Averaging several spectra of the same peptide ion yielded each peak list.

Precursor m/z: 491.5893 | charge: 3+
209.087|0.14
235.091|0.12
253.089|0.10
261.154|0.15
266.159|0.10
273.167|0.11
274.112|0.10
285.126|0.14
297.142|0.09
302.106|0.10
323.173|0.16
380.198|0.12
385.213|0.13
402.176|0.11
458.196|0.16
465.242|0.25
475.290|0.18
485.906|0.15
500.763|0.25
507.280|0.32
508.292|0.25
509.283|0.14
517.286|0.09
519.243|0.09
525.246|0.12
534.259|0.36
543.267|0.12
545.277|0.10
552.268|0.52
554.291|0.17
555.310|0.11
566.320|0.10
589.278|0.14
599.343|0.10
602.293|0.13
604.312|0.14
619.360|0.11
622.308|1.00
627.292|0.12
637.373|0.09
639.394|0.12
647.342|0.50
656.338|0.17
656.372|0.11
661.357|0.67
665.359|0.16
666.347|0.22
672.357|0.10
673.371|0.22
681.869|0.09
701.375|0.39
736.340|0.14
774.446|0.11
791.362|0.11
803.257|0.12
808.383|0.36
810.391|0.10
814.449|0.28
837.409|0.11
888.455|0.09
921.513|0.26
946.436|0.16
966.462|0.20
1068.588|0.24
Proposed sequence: DHLVSLWDFVNK - 99%
PTMs: none; Chemical formula: C69H101N17O19; Backbone bonds with an ion: 8 of 11
Assigned peaks:
209.087|0.14 = n/a
235.091|0.12 = b2-H2O
253.089|0.10 = b2
261.154|0.15 = y2
266.159|0.10 = n/a
273.167|0.11 = n/a
274.112|0.10 = int. WD-CO
285.126|0.14 = n/a
297.142|0.09 = n/a
302.106|0.10 = int. WD
323.173|0.16 = n/a
380.198|0.12 = n/a
385.213|0.13 = n/a
402.176|0.11 = n/a
458.196|0.16 = n/a
465.242|0.25 = b4
475.290|0.18 = n/a
485.906|0.15 = p-NH3 3+
500.763|0.25 = n/a
507.280|0.32 = y4
508.292|0.25 = n/a
509.283|0.14 = n/a
517.286|0.09 = n/a
519.243|0.09 = n/a
525.246|0.12 = n/a
534.259|0.36 = b5-H2O
543.267|0.12 = n/a
545.277|0.10 = y9-H2O 2+
552.268|0.52 = b5
554.291|0.17 = y9 2+
555.310|0.11 = n/a
566.320|0.10 = n/a
589.278|0.14 = n/a
599.343|0.10 = n/a
602.293|0.13 = n/a
604.312|0.14 = y5-H2O
619.360|0.11 = n/a
622.308|1.00 = y5
627.292|0.12 = n/a
637.373|0.09 = n/a
639.394|0.12 = n/a
647.342|0.50 = b6-H2O
656.338|0.17 = n/a
656.372|0.11 = n/a
661.357|0.67 = n/a
665.359|0.16 = b6
666.347|0.22 = n/a
672.357|0.10 = n/a
673.371|0.22 = n/a
681.869|0.09 = n/a
701.375|0.39 = n/a
736.340|0.14 = n/a
774.446|0.11 = n/a
791.362|0.11 = y6-NH3
803.257|0.12 = n/a
808.383|0.36 = y6
810.391|0.10 = n/a
814.449|0.28 = n/a
837.409|0.11 = n/a
888.455|0.09 = n/a
921.513|0.26 = y7
946.436|0.16 = n/a
966.462|0.20 = b8
1068.588|0.24 = n/a

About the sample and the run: The biological source of the sample is Zea mays. Fragmentation mode: CID.